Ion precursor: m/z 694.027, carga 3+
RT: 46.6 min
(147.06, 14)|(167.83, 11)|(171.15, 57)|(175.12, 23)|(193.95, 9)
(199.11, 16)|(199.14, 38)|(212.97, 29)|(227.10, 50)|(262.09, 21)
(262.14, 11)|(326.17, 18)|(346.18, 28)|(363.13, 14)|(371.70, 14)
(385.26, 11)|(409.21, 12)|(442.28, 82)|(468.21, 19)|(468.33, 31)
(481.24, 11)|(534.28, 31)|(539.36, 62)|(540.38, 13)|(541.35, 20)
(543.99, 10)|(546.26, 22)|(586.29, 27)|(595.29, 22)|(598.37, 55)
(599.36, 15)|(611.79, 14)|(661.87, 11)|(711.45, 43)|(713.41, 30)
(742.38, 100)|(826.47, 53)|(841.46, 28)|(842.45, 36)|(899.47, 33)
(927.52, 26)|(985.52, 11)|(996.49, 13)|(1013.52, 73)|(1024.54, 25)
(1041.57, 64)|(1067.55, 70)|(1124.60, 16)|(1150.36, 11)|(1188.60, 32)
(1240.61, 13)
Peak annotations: y2 +DK at 262.14, y3 +F at 409.21, y4 +H at 546.26, y6 +PV at 742.38, y6²⁺ at 371.70, y7 +V at 841.46, y9 +PE at 1067.55, y9²⁺ at 534.28, b4 at 468.33, b5 +A at 539.36, b6 +C[Propionamide] at 713.41, b7 +E at 842.45, b8 +G at 899.47, b9 +N at 1013.52, b9-NH3 at 996.49, b11-NH3²⁺ at 611.79, a9 at 985.52, internal PEV at 326.17
Peptide call: RVVIAC[Propionamide]EGNPEVPVHFDK (99%)
PTMs: propionamide on C6; Share of listed intensity explained: 41%; Cleavages seen: 11 of 17
Probably co-isolated: VVM[Oxidation]NTDLGVGPIR, 2+, precursor 693.87. Ions: y1 at 175.12, b2 at 199.14, b3 at 346.18, y3 at 385.26, y4 at 442.28, y5 at 541.35, y6 at 598.37, y7 at 711.45, y9 at 927.52, y10 at 1041.57, y11 at 1188.60

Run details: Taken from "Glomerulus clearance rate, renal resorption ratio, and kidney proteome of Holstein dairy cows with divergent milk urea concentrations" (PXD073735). Sample: Bos taurus. Protein cleavage by trypsin. Instrument of acquisition: Q Exactive HF.